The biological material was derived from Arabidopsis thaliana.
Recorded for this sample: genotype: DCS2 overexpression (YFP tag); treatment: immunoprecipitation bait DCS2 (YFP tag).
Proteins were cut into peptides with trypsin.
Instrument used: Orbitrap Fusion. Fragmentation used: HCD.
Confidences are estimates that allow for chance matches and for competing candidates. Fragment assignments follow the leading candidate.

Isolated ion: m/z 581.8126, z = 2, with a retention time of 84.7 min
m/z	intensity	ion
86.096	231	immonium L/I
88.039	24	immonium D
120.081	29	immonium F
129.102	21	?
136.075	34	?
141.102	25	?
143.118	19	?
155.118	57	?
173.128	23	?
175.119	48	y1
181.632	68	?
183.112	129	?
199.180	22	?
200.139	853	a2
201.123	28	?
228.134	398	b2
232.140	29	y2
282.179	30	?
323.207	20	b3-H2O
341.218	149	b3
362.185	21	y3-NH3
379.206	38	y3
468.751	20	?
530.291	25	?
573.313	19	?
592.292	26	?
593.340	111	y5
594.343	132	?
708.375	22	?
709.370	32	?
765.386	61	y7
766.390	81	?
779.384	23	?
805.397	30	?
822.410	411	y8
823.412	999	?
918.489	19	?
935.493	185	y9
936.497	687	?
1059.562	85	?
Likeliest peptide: NLIGGDTLFGR
How sure: 99%
PTMs: none
Calculated monoisotopic mass: 1161.6142 Da
Precursor error: -3.1 ppm
Explained intensity: 50%
Backbone bonds with an ion: 7 of 10
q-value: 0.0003
Specificity: one end was not made by the enzyme
Residues whose order the peaks leave open: N1-L2, G5-D6, T7-L8